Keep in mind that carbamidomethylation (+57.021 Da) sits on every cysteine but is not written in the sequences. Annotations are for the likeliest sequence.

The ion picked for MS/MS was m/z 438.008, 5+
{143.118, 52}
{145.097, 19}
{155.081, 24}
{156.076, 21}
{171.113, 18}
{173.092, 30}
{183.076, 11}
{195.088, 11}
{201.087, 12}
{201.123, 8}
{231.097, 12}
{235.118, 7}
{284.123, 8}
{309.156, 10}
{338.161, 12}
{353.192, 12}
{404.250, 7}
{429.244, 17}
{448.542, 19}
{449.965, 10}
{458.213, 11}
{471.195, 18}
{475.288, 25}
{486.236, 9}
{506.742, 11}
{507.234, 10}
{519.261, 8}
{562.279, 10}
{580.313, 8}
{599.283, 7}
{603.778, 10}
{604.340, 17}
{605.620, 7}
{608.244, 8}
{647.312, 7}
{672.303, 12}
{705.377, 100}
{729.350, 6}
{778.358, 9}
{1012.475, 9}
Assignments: 156.08 (y1), 471.20 (y5), 608.24 (y6), 778.36 (y8), 458.21 (y9^2), 1012.48 (y10), 506.74 (y10^2), 338.16 (y10^3), 603.78 (y12^2), 672.30 (y13^2), 448.54 (y13^3), 486.24 (y14^3), 519.26 (y15^3), 562.28 (y16^3), 201.09 (b2), 195.09 (y2-18), 183.08 (b2-18), 284.12 (b3-18), 173.09 (a2)
Assignment: EATAEEVLHGHPHGLHGNSGH (prob. 0.99)
Chemical formula: C92H136N32O31; Monoisotopic mass: 2185.0049 Da; Taxon: Bdellovibrio bacteriovorus; Residues whose order the peaks leave open: E1-A2, T3-E5, G10-H11, G14-L15, G17-G20

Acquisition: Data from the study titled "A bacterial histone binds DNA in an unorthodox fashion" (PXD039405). Peptides were generated by digestion with trypsin. Fragment ions were generated by HCD.